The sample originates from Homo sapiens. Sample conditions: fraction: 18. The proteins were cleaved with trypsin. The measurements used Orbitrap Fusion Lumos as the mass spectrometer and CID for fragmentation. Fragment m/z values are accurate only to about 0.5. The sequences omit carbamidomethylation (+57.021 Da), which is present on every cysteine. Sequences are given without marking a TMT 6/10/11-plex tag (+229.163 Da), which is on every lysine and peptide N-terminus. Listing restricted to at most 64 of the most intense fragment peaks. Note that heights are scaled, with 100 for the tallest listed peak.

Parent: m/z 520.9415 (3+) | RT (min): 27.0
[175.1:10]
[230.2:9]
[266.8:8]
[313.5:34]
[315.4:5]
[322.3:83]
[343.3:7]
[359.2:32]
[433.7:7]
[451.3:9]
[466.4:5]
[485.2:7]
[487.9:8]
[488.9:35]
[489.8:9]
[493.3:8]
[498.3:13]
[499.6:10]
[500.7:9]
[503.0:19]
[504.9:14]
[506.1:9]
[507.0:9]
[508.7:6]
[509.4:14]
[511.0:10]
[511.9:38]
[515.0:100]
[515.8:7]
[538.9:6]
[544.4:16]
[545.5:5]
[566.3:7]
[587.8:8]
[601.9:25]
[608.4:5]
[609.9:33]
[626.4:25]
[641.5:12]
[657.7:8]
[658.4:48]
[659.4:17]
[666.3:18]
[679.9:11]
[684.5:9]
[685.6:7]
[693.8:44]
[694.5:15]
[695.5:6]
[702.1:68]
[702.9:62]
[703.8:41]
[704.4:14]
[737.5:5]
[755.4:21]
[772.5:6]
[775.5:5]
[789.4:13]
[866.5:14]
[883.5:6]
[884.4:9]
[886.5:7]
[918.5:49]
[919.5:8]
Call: LSNNMEQRPSR
Confidence: 99%
Could also be: none close
PTMs: only the fixed ones
Formula: C60[13C]4H110N21[15N]O21S
Mass error: -0.9 ppm
Explained intensity: 38%
Backbone bonds with an ion: 8 of 10
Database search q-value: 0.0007
Protein match: YEATS domain-containing protein 2 (YEATS2, Q9ULM3)
Species: Homo sapiens
Neutral mass: 1559.803 Da
Labelled peaks:
  175.1 y1
  315.4 a1
  322.3 y5 2+
  343.3 b1
  359.2 y3
  509.4 y8 2+
  544.4 b3
  545.5 b3 isotope
  566.3 y9 2+
  601.9 b8 2+
  609.9 y10 2+
  626.4 y5-NH3
  658.4 b4
  659.4 b4 isotope
  693.8 b10 2+
  772.5 y6
  789.4 b5
  918.5 b6
  919.5 b6 isotope